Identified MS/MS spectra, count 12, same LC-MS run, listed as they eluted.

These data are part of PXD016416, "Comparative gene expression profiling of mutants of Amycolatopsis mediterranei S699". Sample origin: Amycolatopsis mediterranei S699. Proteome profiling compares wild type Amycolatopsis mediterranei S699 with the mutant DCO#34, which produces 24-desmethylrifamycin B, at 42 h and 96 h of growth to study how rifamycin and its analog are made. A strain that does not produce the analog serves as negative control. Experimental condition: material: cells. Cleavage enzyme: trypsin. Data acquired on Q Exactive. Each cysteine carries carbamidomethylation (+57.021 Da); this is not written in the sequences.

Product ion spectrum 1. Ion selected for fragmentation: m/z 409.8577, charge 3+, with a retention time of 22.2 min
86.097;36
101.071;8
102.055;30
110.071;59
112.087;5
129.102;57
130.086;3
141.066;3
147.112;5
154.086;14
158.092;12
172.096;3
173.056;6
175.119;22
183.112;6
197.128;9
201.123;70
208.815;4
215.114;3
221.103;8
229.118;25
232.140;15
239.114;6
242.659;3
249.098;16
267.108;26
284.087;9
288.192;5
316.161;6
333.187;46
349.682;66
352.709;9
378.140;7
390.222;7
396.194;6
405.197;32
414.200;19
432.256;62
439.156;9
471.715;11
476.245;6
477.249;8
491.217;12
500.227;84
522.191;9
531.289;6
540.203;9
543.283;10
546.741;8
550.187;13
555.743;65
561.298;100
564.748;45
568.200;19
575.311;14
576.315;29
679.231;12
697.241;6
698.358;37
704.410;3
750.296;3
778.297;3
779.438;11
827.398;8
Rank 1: VEGDEHEVTGR
Estimated confidence: 99%
Calculated monoisotopic mass: 1226.5527 Da | Mass error: -1.2 ppm | Backbone bonds with an ion: 10 of 10 | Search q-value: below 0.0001 | Observed mass: 1226.551 Da
Peaks accounted for: 175.12 [y1], 232.14 [y2], 333.19 [y3], 432.26 [y4], 561.30 [y5], 698.36 [y6], 349.68 [y6^2], 827.40 [y7], 414.20 [y7^2], 471.72 [y8^2], 500.23 [y9^2], 564.75 [y10^2], 229.12 [b2], 158.09 [y1-NH3], 215.11 [y2-NH3], 316.16 [y3-NH3], 543.28 [y5-H2O], 405.20 [y7-H2O^2], 491.22 [y9-H2O^2], 555.74 [y10-H2O^2], 778.30 [b7-H2O], 201.12 [a2], 173.06 [int GD], 239.11 [int EH-CO], 249.10 [int EH-H2O], 267.11 [int EH], 439.16 [int GDEH], 102.06 [imm. E], 110.07 [imm. H], 112.09 [imm. R-NH3]

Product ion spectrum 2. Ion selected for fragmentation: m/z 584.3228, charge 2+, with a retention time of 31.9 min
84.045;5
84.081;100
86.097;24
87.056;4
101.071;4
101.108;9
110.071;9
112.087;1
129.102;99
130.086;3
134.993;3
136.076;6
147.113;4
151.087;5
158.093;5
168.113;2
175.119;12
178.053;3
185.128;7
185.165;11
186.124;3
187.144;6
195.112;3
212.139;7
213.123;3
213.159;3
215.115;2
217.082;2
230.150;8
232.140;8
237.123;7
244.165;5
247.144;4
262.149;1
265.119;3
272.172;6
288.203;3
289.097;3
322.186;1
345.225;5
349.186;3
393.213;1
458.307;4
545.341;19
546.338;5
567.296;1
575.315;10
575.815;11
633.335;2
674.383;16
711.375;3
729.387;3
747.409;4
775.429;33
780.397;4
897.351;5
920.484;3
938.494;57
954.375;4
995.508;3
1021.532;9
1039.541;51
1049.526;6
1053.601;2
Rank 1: KTYTESLIGR
Estimated confidence: 99%
Calculated monoisotopic mass: 1166.6295 Da | Mass error: +1.3 ppm | Backbone bonds with an ion: 9 of 9 | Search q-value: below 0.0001 | Observed mass: 1166.631 Da
Peaks accounted for: 175.12 [y1], 232.14 [y2], 345.23 [y3], 458.31 [y4], 545.34 [y5], 674.38 [y6], 775.43 [y7], 938.49 [y8], 1039.54 [y9], 230.15 [b2], 393.21 [b3], 158.09 [y1-NH3], 215.12 [y2-NH3], 920.48 [y8-H2O], 1021.53 [y9-H2O], 212.14 [b2-H2O], 213.12 [b2-NH3], 101.11 [a1], 575.32 [prec-H2O^2], 217.08 [int ES], 237.12 [int TY-CO], 265.12 [int TY], 84.05 [imm. E-H2O], 84.08 [imm. K-NH3], 86.10 [imm. L/I], 112.09 [imm. R-NH3], 136.08 [imm. Y], 575.82 [prec-H2O^2+i]

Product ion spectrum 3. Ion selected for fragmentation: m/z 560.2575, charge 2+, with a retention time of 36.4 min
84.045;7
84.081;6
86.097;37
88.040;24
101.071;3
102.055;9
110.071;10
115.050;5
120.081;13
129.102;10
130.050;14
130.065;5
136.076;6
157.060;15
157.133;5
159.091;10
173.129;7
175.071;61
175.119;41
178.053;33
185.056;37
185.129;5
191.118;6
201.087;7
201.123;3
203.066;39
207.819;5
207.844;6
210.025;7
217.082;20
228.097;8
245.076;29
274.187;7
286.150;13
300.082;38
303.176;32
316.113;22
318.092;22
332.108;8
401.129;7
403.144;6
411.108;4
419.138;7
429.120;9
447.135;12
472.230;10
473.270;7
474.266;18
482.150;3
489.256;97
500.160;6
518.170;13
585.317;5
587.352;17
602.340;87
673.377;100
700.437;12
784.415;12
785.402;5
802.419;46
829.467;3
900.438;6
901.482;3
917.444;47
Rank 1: DSDEALWQR
Estimated confidence: 99%
Calculated monoisotopic mass: 1118.4993 Da | Mass error: +1.1 ppm | Backbone bonds with an ion: 7 of 8 | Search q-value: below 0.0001 | Observed mass: 1118.500 Da
Peaks accounted for: 175.12 [y1], 303.18 [y2], 489.26 [y3], 602.34 [y4], 673.38 [y5], 802.42 [y6], 917.44 [y7], 203.07 [b2], 318.09 [b3], 447.14 [b4], 518.17 [b5], 286.15 [y2-NH3], 472.23 [y3-NH3], 585.32 [y4-NH3], 784.42 [y6-H2O], 185.06 [b2-H2O], 300.08 [b3-H2O], 429.12 [b4-H2O], 500.16 [b5-H2O], 88.04 [a1], 175.07 [a2], 419.14 [a4], 157.13 [int AL-CO], 185.13 [int AL], 201.09 [int EA], 217.08 [int DE-CO], 245.08 [int DE], 316.11 [int DEA], 332.11 [int SDE], 403.14 [int SDEA], 84.05 [imm. E-H2O], 86.10 [imm. L/I], 101.07 [imm. Q], 102.06 [imm. E], 159.09 [imm. W]

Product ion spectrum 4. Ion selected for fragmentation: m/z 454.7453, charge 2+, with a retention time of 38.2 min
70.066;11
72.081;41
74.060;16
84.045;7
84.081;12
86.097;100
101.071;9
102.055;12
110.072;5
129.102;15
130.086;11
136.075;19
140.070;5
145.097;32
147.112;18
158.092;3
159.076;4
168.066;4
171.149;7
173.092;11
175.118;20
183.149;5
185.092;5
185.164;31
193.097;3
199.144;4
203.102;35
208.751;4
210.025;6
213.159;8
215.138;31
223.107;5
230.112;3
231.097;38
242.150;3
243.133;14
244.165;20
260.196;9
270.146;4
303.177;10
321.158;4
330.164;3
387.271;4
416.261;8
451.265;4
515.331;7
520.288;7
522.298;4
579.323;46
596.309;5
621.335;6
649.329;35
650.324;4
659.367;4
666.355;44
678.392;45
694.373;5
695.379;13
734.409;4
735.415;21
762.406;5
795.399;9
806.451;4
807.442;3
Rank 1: TEVGALYR
Estimated confidence: 99%
Calculated monoisotopic mass: 907.4763 Da | Mass error: -0.3 ppm | Backbone bonds with an ion: 5 of 7 | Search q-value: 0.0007 | Observed mass: 907.476 Da
Peaks accounted for: 175.12 [y1], 451.27 [y3], 522.30 [y4], 579.32 [y5], 678.39 [y6], 231.10 [b2], 330.16 [b3], 158.09 [y1-NH3], 321.16 [y2-NH3], 74.06 [a1], 203.10 [a2], 242.15 [int GAL], 72.08 [imm. V], 84.05 [imm. E-H2O], 86.10 [imm. L/I], 102.06 [imm. E], 136.08 [imm. Y]

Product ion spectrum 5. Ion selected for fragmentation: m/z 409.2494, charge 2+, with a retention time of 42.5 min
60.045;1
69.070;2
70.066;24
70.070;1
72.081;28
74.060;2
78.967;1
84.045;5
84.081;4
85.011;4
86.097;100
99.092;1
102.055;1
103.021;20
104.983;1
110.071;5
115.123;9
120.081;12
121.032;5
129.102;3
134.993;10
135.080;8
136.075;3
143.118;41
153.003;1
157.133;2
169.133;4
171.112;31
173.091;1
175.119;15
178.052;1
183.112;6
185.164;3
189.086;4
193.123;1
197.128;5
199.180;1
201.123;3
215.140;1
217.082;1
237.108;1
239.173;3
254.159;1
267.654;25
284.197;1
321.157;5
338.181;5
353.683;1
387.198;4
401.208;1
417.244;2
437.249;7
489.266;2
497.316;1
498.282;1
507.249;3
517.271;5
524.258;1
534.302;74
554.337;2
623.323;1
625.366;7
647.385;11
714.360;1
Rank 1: AVIPVYR
Estimated confidence: 99%
Calculated monoisotopic mass: 816.4858 Da | Mass error: -1.9 ppm | Backbone bonds with an ion: 5 of 6 | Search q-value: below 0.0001 | Observed mass: 816.484 Da
Peaks accounted for: 175.12 [y1], 338.18 [y2], 437.25 [y3], 534.30 [y4], 267.65 [y4^2], 647.39 [y5], 171.11 [b2], 284.20 [b3], 321.16 [y2-NH3], 517.27 [y4-NH3], 625.37 [b6-H2O], 143.12 [a2], 169.13 [int PV-CO], 197.13 [int PV], 70.07 [imm. P], 72.08 [imm. V], 86.10 [imm. L/I], 136.08 [imm. Y]

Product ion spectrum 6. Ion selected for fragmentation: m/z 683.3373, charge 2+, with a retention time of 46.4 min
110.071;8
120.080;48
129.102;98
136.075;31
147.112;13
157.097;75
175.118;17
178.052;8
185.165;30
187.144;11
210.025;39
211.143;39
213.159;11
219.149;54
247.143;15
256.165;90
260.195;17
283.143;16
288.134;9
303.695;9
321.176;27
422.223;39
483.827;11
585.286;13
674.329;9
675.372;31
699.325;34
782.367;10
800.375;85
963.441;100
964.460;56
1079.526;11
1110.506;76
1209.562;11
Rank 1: GVVFYTNYTSSK
Estimated confidence: 99%
Calculated monoisotopic mass: 1364.6612 Da | Mass error: -0.9 ppm | Backbone bonds with an ion: 9 of 11 | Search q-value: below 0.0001 | Observed mass: 1364.660 Da
Peaks accounted for: 147.11 [y1], 321.18 [y3], 422.22 [y4], 585.29 [y5], 699.33 [y6], 800.38 [y7], 963.44 [y8], 1110.51 [y9], 157.10 [b2], 256.17 [b3], 782.37 [y7-H2O], 129.10 [a2], 674.33 [prec-H2O^2], 219.15 [int VF-CO], 247.14 [int VF], 120.08 [imm. F], 136.08 [imm. Y]

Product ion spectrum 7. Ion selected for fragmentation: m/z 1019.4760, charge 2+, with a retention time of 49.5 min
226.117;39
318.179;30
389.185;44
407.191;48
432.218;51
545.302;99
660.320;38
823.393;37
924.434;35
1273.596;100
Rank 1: DKYGSDVTTFTYDLGGNGK
Estimated confidence: 90%
Calculated monoisotopic mass: 2036.9327 Da | Mass error: +2.3 ppm | Backbone bonds with an ion: 8 of 18 | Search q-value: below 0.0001 | Observed mass: 2036.937 Da
Peaks accounted for: 318.18 [y3], 432.22 [y5], 545.30 [y6], 660.32 [y7], 823.39 [y8], 924.43 [y9], 1273.60 [y12], 407.19 [b3], 226.12 [b2-H2O], 389.19 [b3-H2O]

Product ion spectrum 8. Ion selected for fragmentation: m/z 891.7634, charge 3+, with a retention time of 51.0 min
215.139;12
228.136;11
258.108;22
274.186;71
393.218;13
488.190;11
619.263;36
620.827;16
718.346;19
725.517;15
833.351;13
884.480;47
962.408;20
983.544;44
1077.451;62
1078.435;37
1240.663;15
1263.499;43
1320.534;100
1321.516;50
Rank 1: LGIKPEM[Oxidation]VVQEIGWDEDVDDDVR
Estimated confidence: 99%
Calculated monoisotopic mass: 2672.2640 Da | Mass error: +1.6 ppm | Backbone bonds with an ion: 12 of 22 | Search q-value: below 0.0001 | Observed mass: 2672.268 Da
Peaks accounted for: 274.19 [y2], 619.26 [y5], 718.35 [y6], 833.35 [y7], 962.41 [y8], 1077.45 [y9], 1263.50 [y10], 1320.53 [y11], 393.22 [b7^2], 884.48 [b8], 983.54 [b9], 1240.66 [b11], 620.83 [b11^2], 258.11 [int QE]

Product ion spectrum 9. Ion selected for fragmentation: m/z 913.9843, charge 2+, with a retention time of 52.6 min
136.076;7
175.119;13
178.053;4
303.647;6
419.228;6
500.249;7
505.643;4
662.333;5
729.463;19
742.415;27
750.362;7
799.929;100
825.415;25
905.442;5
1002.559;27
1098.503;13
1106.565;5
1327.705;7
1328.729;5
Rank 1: IDDRPIDSADTLVAAVR
Estimated confidence: 90%
Calculated monoisotopic mass: 1825.9534 Da | Mass error: +0.4 ppm | Backbone bonds with an ion: 6 of 16 | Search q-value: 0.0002 | Observed mass: 1825.954 Da
Peaks accounted for: 175.12 [y1], 729.46 [y7], 1002.56 [y10], 1327.71 [y13], 742.42 [y14^2], 799.93 [y15^2], 500.25 [b4], 825.42 [b7], 1098.50 [b10]

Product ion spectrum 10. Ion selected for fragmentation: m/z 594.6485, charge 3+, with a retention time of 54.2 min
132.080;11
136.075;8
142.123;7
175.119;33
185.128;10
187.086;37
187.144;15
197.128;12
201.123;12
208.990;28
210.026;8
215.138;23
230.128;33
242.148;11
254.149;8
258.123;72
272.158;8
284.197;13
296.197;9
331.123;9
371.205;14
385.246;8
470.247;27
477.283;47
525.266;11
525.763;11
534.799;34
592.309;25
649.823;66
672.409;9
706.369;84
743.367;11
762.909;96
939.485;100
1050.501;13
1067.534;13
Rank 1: AWLLDDDGNVIRPAAR
Estimated confidence: 90%
Calculated monoisotopic mass: 1780.9220 Da | Mass error: +0.9 ppm | Backbone bonds with an ion: 7 of 15 | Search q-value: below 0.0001 | Observed mass: 1780.924 Da
Peaks accounted for: 175.12 [y1], 477.28 [y9^2], 534.80 [y10^2], 592.31 [y11^2], 649.82 [y12^2], 706.37 [y13^2], 762.91 [y14^2], 258.12 [b2], 371.21 [b3], 230.13 [a2]

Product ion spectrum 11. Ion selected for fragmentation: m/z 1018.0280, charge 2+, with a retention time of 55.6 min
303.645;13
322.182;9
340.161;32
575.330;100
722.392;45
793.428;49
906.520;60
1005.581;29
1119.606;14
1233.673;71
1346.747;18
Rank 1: SDFPNQINNVLAFPGVFR
Estimated confidence: 90%
Calculated monoisotopic mass: 2034.0323 Da | Mass error: +4.5 ppm | Backbone bonds with an ion: 9 of 17 | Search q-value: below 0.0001 | Observed mass: 2034.041 Da
Peaks accounted for: 322.18 [y2], 575.33 [y5], 722.39 [y6], 793.43 [y7], 906.52 [y8], 1005.58 [y9], 1119.61 [y10], 1233.67 [y11], 1346.75 [y12], 340.16 [int PNQ]

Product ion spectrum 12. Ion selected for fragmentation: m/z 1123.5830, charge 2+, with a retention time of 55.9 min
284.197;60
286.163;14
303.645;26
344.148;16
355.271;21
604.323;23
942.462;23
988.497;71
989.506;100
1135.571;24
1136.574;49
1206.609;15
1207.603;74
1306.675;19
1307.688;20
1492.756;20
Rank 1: VALVEDQWVAFPTWSQLEK
Estimated confidence: 90%
Calculated monoisotopic mass: 2245.1419 Da | Mass error: +4.2 ppm | Backbone bonds with an ion: 5 of 18 | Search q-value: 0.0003 | Observed mass: 2245.151 Da
Peaks accounted for: 604.32 [y5], 988.50 [y8], 1135.57 [y9], 1206.61 [y10], 284.20 [b3]